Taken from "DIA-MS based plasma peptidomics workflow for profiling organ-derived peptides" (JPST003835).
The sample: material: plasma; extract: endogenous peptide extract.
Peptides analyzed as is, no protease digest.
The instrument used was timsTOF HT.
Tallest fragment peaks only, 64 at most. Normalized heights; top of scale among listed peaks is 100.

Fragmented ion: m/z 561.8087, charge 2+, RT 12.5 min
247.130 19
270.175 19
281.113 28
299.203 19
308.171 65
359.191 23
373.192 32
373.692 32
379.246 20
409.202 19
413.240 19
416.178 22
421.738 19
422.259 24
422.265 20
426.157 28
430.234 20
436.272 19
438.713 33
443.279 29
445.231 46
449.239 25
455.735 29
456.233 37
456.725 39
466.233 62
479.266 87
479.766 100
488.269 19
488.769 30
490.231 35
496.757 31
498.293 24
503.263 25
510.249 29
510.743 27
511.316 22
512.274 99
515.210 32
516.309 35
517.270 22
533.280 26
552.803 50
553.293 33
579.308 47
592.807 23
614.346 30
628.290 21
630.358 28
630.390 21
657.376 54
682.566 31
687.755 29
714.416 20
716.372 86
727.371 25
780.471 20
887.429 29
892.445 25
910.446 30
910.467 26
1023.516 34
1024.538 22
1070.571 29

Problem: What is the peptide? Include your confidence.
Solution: VLGHHLGKDF
How sure: 99%

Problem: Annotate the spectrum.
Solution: y2 (281.113), y3 (409.202), y4 (466.233), y5 (579.308), y6 (716.372), y8 (910.446), y8(2+) (455.735), y9(2+) (512.274), b6 (657.376), b7 (714.416), b9(2+) (479.266), y8-H2O (892.445), y9-H2O(2+) (503.263), b8-NH3(2+) (413.240), p-H2O(2+) (552.803), p-NH3(2+) (553.293), int(LGH) (308.171), int(LGHH) (445.231), b9(2+)+i (479.766)